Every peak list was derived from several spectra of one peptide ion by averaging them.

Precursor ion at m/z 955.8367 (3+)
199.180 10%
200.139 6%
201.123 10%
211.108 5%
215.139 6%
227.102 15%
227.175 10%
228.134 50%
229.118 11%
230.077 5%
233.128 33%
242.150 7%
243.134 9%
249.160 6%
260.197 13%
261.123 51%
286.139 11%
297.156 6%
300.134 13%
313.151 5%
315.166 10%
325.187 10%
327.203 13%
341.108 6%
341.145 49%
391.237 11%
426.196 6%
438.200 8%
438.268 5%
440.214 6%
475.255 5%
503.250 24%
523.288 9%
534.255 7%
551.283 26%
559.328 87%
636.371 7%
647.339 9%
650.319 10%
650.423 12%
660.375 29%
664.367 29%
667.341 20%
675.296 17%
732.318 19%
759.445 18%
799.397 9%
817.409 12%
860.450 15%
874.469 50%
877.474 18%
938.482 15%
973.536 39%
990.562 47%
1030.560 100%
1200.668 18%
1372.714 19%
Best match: LNVPEN[+0.9840]PIIPYIEGDGIGVDVTPAMLK
P(correct): 0.90
Share of listed intensity explained: 65% | Residues whose order the peaks leave open: L1-N2, P4-E13, G14-D15, G16-I17, P23-A24, L26-K27
Peak annotations:
| m/z | ion |
|---|---|
| 199.180 | int. II-28 |
| 200.139 | a2 |
| 201.123 | int. VT |
| 211.108 | b2-17 |
| 215.139 | int. IE-28 |
| 227.102 | int. PE |
| 227.175 | int. II |
| 228.134 | b2 |
| 230.077 | int. GDG |
| 233.128 | int. PY-28 |
| 243.134 | int. IE |
| 260.197 | y2 |
| 261.123 | int. PY |
| 286.139 | int. DGI |
| 300.134 | int. PAM |
| 327.203 | b3 |
| 391.237 | y3 |
| 440.214 | int. NVPE |
| 503.250 | int. PYIE |
| 559.328 | y5 |
| 650.319 | b6-18 |
| 660.375 | y6 |
| 675.296 | int. PYIEGD |
| 759.445 | y7 |
| 860.450 | b8-18 |
| 874.469 | y8 |
| 973.536 | y9 |
| 1030.560 | y10 |
| 1200.668 | y12 |
| 1372.714 | y14 |

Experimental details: Organism of origin: Escherichia coli. MS/MS fragmentation: HCD.